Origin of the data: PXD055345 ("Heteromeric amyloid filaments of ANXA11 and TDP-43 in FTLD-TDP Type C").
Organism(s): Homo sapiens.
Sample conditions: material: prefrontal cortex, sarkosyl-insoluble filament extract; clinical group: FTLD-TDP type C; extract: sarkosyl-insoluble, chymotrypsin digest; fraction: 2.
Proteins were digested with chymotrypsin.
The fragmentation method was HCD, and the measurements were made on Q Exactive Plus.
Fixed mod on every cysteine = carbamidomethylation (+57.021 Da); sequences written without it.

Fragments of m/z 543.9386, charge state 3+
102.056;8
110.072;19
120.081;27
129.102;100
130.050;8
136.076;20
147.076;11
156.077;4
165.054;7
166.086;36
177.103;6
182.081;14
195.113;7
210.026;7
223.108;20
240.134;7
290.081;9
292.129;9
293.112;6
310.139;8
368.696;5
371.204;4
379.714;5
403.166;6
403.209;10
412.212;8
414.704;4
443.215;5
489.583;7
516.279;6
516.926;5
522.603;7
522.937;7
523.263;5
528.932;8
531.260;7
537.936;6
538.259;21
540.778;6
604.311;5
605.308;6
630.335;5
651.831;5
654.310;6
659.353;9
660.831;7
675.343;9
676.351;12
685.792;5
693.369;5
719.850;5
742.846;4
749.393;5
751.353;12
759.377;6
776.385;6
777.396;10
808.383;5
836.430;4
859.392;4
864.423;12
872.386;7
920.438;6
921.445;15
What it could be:
1. KCEIKVAM[+15.9949]SKEQY: 0.99
Chemical formula: C69H116N18O23S2 | Calculated mass: 1628.7902 Da | Precursor mass error: +2.3 ppm | Share of listed intensity explained: 29% | Species: Homo sapiens | Neutral mass: 1628.794 Da | Specificity: one end was not made by the enzyme
Ion assignments:
* 102.06 = imm. E
* 136.08 = imm. Y
* 182.08 = y1
* 292.13 = y2-18
* 293.11 = y2-17
* 310.14 = y2
* 371.20 = b6-17^2
* 379.71 = b6^2
* 403.17 = int. CEI
* 522.60 = precursor-64^3
* 522.94 = precursor-64^3 13C
* 523.26 = b9-18^2
* 531.26 = b4
* 537.94 = precursor-18^3
* 538.26 = precursor-17^3
* 651.83 = b11-18^2
* 654.31 = y5
* 659.35 = b5
* 660.83 = b11^2
* 742.85 = y12-17^2
* 751.35 = y12^2
* 808.38 = y7-64
* 872.39 = y7